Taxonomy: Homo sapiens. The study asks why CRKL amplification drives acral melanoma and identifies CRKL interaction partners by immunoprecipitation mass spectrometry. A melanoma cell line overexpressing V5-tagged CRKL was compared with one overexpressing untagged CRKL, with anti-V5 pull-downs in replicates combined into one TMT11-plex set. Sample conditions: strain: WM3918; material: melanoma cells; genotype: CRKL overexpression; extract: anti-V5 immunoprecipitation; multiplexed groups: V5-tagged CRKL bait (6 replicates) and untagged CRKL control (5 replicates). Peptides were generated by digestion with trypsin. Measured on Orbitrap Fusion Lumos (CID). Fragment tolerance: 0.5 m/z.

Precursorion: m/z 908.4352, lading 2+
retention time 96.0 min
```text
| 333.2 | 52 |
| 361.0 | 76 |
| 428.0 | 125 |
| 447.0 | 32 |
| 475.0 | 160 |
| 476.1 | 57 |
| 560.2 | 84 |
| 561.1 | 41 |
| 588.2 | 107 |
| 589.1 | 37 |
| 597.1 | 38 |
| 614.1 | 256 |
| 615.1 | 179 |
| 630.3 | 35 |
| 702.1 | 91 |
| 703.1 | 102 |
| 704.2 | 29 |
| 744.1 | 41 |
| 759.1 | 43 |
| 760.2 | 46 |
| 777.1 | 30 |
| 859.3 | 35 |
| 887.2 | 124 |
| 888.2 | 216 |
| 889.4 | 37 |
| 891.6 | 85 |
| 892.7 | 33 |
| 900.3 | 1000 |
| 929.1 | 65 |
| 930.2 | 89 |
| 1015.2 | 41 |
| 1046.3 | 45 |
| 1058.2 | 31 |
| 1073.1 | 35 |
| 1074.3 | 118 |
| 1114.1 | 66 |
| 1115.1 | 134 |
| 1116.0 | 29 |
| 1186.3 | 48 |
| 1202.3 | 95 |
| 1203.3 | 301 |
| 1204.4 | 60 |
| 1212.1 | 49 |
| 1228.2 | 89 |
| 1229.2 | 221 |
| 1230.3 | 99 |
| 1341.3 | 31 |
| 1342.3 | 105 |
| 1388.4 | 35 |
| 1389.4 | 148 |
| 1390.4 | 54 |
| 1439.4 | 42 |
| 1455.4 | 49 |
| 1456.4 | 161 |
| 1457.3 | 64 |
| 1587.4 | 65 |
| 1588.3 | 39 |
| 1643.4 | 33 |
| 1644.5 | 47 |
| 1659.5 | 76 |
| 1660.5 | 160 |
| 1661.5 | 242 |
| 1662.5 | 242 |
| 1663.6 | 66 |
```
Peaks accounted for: 428.0: y4; 614.1: y6 +GE; 929.1: y8 +WE; 1228.2: y11 +NGQ; 1341.3: y12 +I; 1455.4: y13 +N; 361.0: b1 +[+229.1629]-M; 475.0: b2 +N; 588.2: b3 +I; 702.1: b4 +N; 759.1: b5 +G; 887.2: b6 +Q; 1202.3: b8 +WE; 1388.4: b10 +GE; 597.1: y6-NH3; 447.0: a2; 560.2: a3; 859.3: a6; 900.3: prec-NH3^2; 476.1: b2 13C; 589.1: b3 13C
Interpretation: [+229.1629]-MNINGQWEGEVN[-17.0265]GR, medium